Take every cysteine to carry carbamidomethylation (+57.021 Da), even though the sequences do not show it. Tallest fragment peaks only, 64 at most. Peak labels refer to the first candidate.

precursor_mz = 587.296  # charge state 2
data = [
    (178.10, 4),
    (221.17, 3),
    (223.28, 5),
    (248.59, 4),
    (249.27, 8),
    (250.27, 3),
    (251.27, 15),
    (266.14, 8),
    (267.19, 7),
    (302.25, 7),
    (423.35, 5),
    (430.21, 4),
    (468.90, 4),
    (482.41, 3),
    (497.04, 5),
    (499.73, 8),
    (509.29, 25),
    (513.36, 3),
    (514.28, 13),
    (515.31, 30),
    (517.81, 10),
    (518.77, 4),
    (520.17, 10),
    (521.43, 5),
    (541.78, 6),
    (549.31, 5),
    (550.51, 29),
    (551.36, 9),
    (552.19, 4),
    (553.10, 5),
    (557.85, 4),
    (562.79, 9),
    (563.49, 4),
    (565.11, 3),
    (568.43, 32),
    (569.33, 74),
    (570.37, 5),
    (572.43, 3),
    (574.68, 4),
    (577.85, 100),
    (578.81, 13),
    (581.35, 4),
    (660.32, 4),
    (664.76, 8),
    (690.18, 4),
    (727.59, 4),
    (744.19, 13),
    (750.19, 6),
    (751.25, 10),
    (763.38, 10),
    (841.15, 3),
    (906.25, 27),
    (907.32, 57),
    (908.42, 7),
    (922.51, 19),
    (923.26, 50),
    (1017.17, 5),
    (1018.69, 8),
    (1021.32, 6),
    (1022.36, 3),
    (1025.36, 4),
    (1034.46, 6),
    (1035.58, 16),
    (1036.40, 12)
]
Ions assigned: 577.85 -> p-H2O++ | 907.32 -> b7 | 923.26 -> y7 | 906.25 -> y7-NH3 | 251.27 -> b2 | 744.19 -> b6 | 763.38 -> y6 | 908.42 -> b7 iso1 | 1021.32 -> b8 | 581.35 -> b5 | 430.21 -> y3 | 1022.36 -> b8 iso1
First choice: HLCAVYYNK[+6.0201]
How sure: 99%
Modifications: a heavy SILAC label on K9; Share of listed intensity explained: 38%; Source protein: Phenylalanine--tRNA ligase beta subunit (Farsb, Q9WUA2); Location: 496-504; Organism: Mus musculus; Measured neutral mass: 1172.577 Da; Residues whose order the peaks leave open: H1-L2, A4-V5

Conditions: The sample was taken from Mus musculus. Sample details: strain: TtT/GF; material: cultured cells; silac mix: vehicle (light) and SB431542 TGFβ receptor I inhibitor (heavy); fraction: fraction 21. Peptides were generated by digestion with trypsin. Analysis was carried out on LTQ Orbitrap. Fragment m/z values are accurate only to about 0.5.